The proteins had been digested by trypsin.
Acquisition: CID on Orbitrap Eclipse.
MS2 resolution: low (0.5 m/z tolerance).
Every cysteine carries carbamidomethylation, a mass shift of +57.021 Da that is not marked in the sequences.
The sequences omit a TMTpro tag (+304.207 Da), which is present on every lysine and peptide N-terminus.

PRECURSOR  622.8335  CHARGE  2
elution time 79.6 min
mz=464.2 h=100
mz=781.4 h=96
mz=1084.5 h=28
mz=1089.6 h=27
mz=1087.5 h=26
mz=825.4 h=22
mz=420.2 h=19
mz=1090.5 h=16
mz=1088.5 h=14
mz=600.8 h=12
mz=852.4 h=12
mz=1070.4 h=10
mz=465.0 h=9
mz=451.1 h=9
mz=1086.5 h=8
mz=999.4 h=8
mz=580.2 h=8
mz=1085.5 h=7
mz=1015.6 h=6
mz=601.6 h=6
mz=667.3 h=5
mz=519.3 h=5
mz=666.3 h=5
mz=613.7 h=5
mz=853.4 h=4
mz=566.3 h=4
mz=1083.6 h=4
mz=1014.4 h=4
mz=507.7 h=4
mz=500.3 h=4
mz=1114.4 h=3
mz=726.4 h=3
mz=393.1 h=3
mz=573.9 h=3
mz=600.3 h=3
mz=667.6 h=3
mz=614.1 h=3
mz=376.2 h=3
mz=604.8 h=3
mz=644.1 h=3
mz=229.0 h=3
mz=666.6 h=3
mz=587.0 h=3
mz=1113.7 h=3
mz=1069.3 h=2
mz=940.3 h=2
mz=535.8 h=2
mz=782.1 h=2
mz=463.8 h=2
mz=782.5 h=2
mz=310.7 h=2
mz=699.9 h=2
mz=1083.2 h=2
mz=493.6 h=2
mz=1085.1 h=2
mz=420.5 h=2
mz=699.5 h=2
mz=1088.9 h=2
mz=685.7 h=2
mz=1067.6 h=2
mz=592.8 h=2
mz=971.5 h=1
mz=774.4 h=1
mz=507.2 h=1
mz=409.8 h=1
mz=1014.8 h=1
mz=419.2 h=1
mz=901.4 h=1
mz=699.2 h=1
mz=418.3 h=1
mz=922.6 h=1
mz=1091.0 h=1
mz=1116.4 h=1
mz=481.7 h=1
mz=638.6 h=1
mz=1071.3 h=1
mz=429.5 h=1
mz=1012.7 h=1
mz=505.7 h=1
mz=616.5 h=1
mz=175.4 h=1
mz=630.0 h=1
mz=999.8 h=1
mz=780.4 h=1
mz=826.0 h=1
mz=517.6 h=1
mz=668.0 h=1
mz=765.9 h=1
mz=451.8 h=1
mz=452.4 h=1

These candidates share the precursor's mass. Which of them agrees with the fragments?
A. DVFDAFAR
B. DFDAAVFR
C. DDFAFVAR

Option A. A count of matched b and y ions gives 12 for A, 4 for B and 5 for C.

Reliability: 99%
Annotation: 393.1 = y3+, 464.2 = y4+, 726.4 = y6+, 825.4 = y7+, 420.2 = b1+, 519.3 = b2+, 666.3 = b3+, 781.4 = b4+, 852.4 = b5+, 999.4 = b6+, 1070.4 = b7+, 229.0 = y2-NH3+, 376.2 = y3-NH3+, 853.4 = b5+ isotope, 1071.3 = b7+ isotope